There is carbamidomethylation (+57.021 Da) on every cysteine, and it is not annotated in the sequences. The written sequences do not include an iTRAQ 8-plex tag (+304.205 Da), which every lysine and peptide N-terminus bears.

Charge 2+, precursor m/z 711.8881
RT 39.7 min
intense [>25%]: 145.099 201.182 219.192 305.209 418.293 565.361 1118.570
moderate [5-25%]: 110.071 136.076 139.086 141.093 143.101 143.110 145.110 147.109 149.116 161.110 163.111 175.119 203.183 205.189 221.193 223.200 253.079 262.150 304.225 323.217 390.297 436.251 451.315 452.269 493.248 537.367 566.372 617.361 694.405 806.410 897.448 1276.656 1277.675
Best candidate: SGEIDILESR
Certainty: uncertain, 60%
Lower-ranked matches: nothing close
Neutral mass: 1421.762 Da
Peak labels: 175.119 y1, 262.150 y2, 617.361 y5, 806.410 b5

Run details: The sample analysed here came from Penaeus vannamei. Sample conditions: material: hepatopancreas; treatment: white spot syndrome virus infection; time: 12 h post infection. Proteolysis: trypsin. Spectra from Q Exactive HF.